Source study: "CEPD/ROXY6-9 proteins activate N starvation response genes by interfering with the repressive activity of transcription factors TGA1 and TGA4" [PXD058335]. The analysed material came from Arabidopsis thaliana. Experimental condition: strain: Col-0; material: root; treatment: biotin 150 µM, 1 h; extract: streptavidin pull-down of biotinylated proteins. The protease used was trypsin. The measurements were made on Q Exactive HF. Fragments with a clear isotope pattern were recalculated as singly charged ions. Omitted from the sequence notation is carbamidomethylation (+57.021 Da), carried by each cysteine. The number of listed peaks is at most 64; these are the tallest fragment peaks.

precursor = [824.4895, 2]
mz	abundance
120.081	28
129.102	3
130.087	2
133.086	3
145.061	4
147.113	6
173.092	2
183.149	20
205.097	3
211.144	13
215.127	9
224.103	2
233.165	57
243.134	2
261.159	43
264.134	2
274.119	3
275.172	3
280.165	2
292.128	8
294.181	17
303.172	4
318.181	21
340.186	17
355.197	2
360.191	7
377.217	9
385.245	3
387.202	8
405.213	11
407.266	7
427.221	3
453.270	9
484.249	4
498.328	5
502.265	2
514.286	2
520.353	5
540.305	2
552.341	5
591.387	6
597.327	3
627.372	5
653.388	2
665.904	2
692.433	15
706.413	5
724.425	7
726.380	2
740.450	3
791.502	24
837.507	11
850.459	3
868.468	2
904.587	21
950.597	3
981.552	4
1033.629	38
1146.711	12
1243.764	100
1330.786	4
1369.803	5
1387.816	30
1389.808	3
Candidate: LFGSPIEIVTALIFK
Confidence: 99%
Modifications: none | Formula: C81H130N16O20 | Share of listed intensity explained: 86% | Backbone bonds with an ion: 13 of 14 | Precursor neutral mass: 1646.964 Da | Stretches of unproven order: L1-F2
Fragment matches: 147.11 [y1] | 294.18 [y2] | 407.27 [y3] | 520.35 [y4] | 591.39 [y5] | 692.43 [y6] | 791.50 [y7] | 904.59 [y8] | 1033.63 [y9] | 1146.71 [y10] | 1243.76 [y11] | 1330.79 [y12] | 665.90 [y12^2+] | 1387.82 [y13] | 261.16 [b2] | 318.18 [b3] | 405.21 [b4] | 502.27 [b5] | 129.10 [y1-H2O] | 130.09 [y1-NH3] | 1369.80 [y13-H2O] | 387.20 [b4-H2O] | 726.38 [b7-H2O] | 233.17 [a2] | 377.22 [a4] | 145.06 [internal-GS] | 173.09 [internal-TA] | 183.15 [internal-PI-CO] | 205.10 [internal-FG] | 211.14 [internal-PI] | 243.13 [internal-IE] | 274.12 [internal-FGS-H2O] | 292.13 [internal-FGS] | 340.19 [internal-PIE] | 355.20 [internal-GSPI] | 385.25 [internal-IVTA] | 427.22 [internal-SPIE] | 453.27 [internal-PIEI] | 552.34 [internal-PIEIV] | 653.39 [internal-PIEIVT] | 120.08 [Imm-F]